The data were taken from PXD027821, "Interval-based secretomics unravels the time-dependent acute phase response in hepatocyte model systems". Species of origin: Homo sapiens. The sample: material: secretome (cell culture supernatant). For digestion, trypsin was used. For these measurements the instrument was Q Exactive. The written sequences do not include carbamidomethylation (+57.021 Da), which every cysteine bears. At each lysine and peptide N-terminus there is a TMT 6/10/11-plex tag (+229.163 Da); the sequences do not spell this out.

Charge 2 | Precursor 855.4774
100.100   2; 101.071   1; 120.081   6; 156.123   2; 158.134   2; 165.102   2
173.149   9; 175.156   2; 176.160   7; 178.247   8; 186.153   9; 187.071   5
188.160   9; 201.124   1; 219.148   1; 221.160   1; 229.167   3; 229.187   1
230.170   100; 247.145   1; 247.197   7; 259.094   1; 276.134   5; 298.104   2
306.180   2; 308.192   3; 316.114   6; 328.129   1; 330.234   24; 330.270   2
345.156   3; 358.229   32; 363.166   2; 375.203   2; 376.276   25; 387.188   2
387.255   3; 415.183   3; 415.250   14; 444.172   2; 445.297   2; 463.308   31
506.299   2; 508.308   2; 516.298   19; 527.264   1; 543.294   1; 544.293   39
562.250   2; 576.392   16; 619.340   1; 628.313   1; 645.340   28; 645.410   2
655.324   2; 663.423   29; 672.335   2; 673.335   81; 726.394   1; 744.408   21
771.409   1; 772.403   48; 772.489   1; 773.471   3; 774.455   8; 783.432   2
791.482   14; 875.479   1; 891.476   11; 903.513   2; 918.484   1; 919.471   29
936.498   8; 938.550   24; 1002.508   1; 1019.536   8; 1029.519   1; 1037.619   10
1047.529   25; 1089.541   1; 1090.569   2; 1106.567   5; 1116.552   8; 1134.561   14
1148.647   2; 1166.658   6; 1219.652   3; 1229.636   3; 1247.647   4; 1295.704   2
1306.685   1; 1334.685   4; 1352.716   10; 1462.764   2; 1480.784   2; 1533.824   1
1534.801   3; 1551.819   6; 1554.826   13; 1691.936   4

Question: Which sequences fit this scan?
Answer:
- QGEEVFQSLSK 0.99

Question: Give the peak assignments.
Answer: 230.170 (intact tag) | 673.335 (b4) | 772.403 (b5) | 544.293 (b3) | 358.229 (b1) | 463.308 (y2) | 663.423 (y4) | 919.471 (b6) | 645.340 (a4) | 376.276 (y1) | 1047.529 (b7) | 330.234 (a1) | 938.550 (y6) | 744.408 (a5) | 516.298 (a3) | 576.392 (y3) | 791.482 (y5) | 415.250 (b2) | 1134.561 (b8) | 891.476 (a6) | 1352.716 (y10) | 1037.619 (y7) | 1019.536 (a7) | 1116.552 (b8-H2O) | 774.455 (y5-NH3) | 316.114 (internal-GEE) | 120.081 (F immonium) | 1166.658 (y8) | 276.134 (internal-FQ) | 1106.567 (a8) | 187.071 (internal-GE) | 1334.685 (b10) | 1247.647 (b9) | 773.471 (y5-H2O) | 415.183 (internal-GEEV) | 1229.636 (b9-H2O) | 387.255 (a2) | 1219.652 (a9) | 345.156 (internal-FQS-H2O) | 645.410 (y4-H2O) | 363.166 (internal-FQS) | 1295.704 (y9) | 445.297 (y2-H2O) | 298.104 (internal-GEE-H2O) | 375.203 (internal-VFQ) | 1148.647 (y8-H2O) | 655.324 (b4-H2O) | 219.148 (internal-VF-CO) | 1029.519 (b7-H2O) | 101.071 (Q immonium) | 247.145 (internal-VF) | 201.124 (internal-SL) | 527.264 (b3-NH3) | 259.094 (internal-EE) | 1306.685 (a10)

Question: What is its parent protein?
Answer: Stalled ribosome sensor GCN1 (GCN1, Q92616), residues 2624 to 2634.